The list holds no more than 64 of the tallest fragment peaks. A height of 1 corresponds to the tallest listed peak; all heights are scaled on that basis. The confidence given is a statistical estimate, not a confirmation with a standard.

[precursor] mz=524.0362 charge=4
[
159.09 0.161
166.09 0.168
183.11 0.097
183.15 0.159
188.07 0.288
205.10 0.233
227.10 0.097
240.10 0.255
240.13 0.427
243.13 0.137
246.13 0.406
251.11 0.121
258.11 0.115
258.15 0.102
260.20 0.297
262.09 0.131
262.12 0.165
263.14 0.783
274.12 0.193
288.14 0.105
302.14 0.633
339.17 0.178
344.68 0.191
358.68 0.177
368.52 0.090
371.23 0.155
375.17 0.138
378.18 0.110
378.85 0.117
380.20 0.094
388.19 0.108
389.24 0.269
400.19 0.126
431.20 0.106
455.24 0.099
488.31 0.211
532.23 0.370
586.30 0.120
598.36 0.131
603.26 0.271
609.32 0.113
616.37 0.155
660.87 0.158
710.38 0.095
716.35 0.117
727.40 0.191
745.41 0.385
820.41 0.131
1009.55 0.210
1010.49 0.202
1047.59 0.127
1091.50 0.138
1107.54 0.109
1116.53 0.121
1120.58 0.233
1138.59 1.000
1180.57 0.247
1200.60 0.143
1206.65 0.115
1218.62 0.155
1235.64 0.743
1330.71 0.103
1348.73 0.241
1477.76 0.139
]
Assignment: KSAKKAHEEEPIEQVEKL 90%
Modifications: none
Monoisotopic mass: 2092.1164 Da
Precursor mass error: -0.4 ppm
Explained intensity: 36%
Bonds covered: 8 of 17
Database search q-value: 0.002
From protein: 26S rRNA (cytosine-C(5))-methyltransferase nsun-1 (nsun-1, Q9TYV5)
Location: 49-66
Organism: Caenorhabditis elegans
Neutral mass: 2092.116 Da
Termini: one end was not made by the enzyme
Residues the ladder does not order: K1-E9, K17-L18
Annotation: 260.20 y2+, 371.23 y3-H2O+, 380.20 b10+++, 389.24 y3+, 488.31 y4+, 598.36 y5-H2O+, 609.32 b11-H2O++, 616.37 y5+, 727.40 y6-H2O+, 745.41 y6+, 1009.55 b9+, 1120.58 b10-H2O+, 1138.59 b10+, 1218.62 b11-NH3+, 1235.64 b11+, 1330.71 b12-H2O+, 1348.73 b12+, 1477.76 b13+

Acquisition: The origin of the sample is Caenorhabditis elegans. Sample details: strain: syp-4::ha(ie29); gfp::cosa-1(meIs8); genotype: HA-tagged SYP-4, GFP-tagged COSA-1; material: meiotic nuclei from germline; time: young adult (48 hours after L1); medium: peptone-enriched nematode growth medium with E. coli OP50; treatment: bait: anti-HA antibody (SYP-4::HA); extract: anti-HA immunoprecipitation, in-gel digestion. Digestion enzyme: chymotrypsin.